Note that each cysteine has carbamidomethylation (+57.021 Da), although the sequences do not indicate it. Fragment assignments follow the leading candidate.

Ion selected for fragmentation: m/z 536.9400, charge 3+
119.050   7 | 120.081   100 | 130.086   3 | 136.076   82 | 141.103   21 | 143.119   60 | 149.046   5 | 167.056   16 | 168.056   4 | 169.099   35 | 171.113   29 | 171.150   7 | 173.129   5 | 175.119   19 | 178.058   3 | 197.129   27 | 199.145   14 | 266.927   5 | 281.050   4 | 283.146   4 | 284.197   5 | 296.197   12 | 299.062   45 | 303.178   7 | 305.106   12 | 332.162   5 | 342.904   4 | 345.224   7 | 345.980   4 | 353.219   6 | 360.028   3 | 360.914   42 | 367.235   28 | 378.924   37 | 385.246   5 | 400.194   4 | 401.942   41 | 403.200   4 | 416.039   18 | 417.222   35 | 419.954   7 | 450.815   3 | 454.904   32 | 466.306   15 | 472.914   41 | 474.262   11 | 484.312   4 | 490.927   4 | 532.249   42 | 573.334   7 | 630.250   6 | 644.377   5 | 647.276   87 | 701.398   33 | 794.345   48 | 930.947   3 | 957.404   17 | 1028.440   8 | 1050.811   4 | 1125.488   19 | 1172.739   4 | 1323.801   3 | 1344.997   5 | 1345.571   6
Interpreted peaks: immonium F = 120.081, immonium Y = 136.076, int. PA-CO = 141.103, a(2) = 143.119, int. PA = 169.099, b(2) = 171.113, y(1) = 175.119, int. VP = 197.129, b(3) = 284.197, y(2) = 303.178, int. PAY = 332.162, b(4)-H2O = 367.235, b(4) = 385.246, y(3)-NH3 = 400.194, y(3) = 417.222, b(5)-H2O = 466.306, b(5) = 484.312, y(4) = 532.249, y(5)-NH3 = 630.250, y(5) = 647.276, y(6) = 794.345, y(7) = 957.404, y(8) = 1028.440, y(9) = 1125.488
Likeliest peptide: AVITVPAYFN[Deamidated]DNQR (0.99)
Mods: deamidation on N10
Calculated mass: 1607.7944 Da
Matched intensity: 59%
Species: Sordaria macrospora
Order not fixed by the main ion series: A1-V2

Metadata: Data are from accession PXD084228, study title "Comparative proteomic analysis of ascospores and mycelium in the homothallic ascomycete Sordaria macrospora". Species sampled: Sordaria macrospora. Conditions of this sample: genotype: wild type; medium: SWG medium. Enzymatic digestion was performed using trypsin. Recorded with HCD fragmentation (instrument: Q Exactive HF).